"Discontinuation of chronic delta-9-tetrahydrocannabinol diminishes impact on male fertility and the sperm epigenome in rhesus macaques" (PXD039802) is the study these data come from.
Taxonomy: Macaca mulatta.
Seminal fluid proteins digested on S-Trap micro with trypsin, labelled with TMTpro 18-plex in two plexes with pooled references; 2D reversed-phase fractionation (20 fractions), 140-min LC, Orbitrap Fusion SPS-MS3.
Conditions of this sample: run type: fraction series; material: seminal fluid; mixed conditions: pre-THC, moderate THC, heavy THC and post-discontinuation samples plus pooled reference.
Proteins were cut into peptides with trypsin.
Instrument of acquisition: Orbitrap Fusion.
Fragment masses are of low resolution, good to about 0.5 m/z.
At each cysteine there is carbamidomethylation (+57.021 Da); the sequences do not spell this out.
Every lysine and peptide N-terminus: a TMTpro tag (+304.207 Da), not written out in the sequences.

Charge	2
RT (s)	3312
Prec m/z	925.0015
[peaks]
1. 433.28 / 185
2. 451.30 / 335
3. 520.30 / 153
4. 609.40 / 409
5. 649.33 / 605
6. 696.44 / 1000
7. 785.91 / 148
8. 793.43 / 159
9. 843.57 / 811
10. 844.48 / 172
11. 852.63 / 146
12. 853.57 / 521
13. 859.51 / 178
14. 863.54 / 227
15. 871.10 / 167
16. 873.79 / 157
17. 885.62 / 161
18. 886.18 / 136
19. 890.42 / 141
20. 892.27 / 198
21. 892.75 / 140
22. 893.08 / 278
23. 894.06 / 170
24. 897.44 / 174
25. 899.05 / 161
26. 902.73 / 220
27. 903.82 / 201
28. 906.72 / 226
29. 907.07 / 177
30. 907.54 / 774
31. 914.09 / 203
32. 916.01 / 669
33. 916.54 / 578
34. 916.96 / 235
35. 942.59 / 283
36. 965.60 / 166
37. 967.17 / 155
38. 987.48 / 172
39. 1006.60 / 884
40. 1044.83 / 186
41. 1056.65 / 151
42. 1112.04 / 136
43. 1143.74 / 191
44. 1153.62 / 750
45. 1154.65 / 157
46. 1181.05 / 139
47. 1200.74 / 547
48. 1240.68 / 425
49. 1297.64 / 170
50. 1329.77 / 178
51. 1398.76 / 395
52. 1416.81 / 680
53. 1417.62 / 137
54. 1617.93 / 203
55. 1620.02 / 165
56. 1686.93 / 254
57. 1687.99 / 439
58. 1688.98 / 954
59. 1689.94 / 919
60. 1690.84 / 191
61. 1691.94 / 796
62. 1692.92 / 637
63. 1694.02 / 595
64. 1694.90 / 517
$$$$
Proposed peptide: QSEGSNVFSGTK
Conf.: near certain
Other contenders: none
Molecular formula: C67[13C]14H131N17[15N]4O27; Monoisotopic mass: 1847.9874 Da; Share of listed intensity explained: 48%; Species: Macaca mulatta; Residues whose order the peaks leave open: none
Peaks accounted for: 451.30 (y1), 609.40 (y3), 696.44 (y4), 843.57 (y5), 942.59 (y6), 1056.65 (y7), 1143.74 (y8), 1200.74 (y9), 1329.77 (y10), 1416.81 (y11), 433.28 (b1), 520.30 (b2), 649.33 (b3), 793.43 (b5), 907.54 (b6), 1006.60 (b7), 1153.62 (b8), 1240.68 (b9), 1297.64 (b10), 1398.76 (b11), 890.42 (b6-NH3), 916.01 (p-H2O++), 844.48 (y5 13C), 1154.65 (b8 13C), 1417.62 (y11 13C)